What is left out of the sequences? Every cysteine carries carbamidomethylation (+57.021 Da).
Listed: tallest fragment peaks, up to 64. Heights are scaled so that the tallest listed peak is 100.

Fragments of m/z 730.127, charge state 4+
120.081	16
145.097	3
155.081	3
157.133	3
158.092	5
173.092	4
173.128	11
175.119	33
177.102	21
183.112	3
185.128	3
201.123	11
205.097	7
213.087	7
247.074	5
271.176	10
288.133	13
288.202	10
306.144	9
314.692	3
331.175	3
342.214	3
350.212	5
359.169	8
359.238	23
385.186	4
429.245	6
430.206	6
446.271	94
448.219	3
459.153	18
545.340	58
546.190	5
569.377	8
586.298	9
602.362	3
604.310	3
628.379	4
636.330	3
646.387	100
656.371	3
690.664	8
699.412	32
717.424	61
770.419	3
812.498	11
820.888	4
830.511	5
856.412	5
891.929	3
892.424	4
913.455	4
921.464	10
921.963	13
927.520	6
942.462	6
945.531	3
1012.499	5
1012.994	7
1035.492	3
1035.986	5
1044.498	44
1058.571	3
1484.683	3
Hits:
  GFTAAGVLAAHKIM[Oxidation]ASSPDMDLATVSALR, 90%
  GFTAAGVLAAHKIMASSPDM[Oxidation]DLATVSALR, 5%
PTMs: oxidation on M14
Chemical formula: C126H209N35O40S2
Share of listed intensity explained: 90%
Cleavages seen: 14 of 28
Taxon: Homo sapiens
Measured neutral mass: 2916.479 Da
Fragment assignments under the best match:
mz,ion
646.39,y(6)
446.27,y(4)
717.42,y(7)
545.34,y(5)
1044.50,b(21)^2
175.12,y(1)
699.41,y(7)-18
359.24,y(3)
177.10,a(2)
459.15,internal-PDMD
120.08,Imm-F
921.96,b(19)^2 iso1
288.13,b(3)-18
173.13,internal-TV-28
201.12,internal-TV
812.50,y(8)-18
288.20,y(2)
921.46,b(19)^2
271.18,y(2)-17
306.14,b(3)
586.30,b(7)-18
359.17,b(4)-18
213.09,internal-PD
205.10,b(2)
927.52,y(9)-18
430.21,b(5)-18
429.25,y(4)-17
830.51,y(8)
1035.99,b(21)-17^2
350.21,y(7)-18^2
158.09,y(1)-17
247.07,internal-DM
173.09,internal-TA
628.38,y(6)-18
770.42,b(9)-18
1035.49,b(21)-18^2
183.11,internal-TV-18
314.69,y(6)-18^2
945.53,y(9)
185.13,internal-LA
604.31,b(7)
157.13,internal-LA-28
448.22,b(5)
145.10,internal-TA-28
1058.57,y(10)-18
155.08,internal-TA-18
342.21,y(3)-17

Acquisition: Sample organism: Homo sapiens. enzyme=trypsin. The technique used to fragment the peptides was HCD.